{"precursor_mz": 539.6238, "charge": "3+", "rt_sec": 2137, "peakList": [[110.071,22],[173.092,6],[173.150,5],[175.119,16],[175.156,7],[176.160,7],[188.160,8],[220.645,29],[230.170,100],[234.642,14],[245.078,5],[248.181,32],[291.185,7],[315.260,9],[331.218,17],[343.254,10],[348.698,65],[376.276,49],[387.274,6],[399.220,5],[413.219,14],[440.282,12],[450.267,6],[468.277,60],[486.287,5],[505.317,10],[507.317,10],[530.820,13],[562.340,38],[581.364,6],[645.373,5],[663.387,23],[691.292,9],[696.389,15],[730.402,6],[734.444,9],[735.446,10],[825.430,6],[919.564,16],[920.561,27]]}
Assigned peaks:
110.071,Imm-H
230.170,intact tag
234.642,b2++
245.078,internal DE
291.185,b3++
331.218,b1
348.698,b4++
376.276,y1
413.219,b5++
440.282,a2
450.267,b2-H2O
468.277,b2
505.317,y2
562.340,y3
581.364,b3
645.373,y4-H2O
663.387,y4
696.389,b4
825.430,b5
Sequence: (+229.16)-THLDEETGEK(+229.16)
Est. probability: 99%
Mods: a TMT 6/10/11-plex tag on the N-terminus and a TMT 6/10/11-plex tag on K10; Chemical formula: C63[13C]8H115N15[15N]2O25; Theoretical neutral mass: 1615.8459 Da; Error: +2.3 ppm; Matched intensity: 66%; Backbone bonds with an ion: 9 of 9; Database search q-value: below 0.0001; Protein's organism: Homo sapiens; Residues whose order the peaks leave open: none

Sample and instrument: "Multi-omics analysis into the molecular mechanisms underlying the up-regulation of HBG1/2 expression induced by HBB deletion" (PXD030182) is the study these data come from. Organism of origin: Homo sapiens. Proteolysis: trypsin. Which instrument and fragmentation? LTQ Orbitrap and HCD.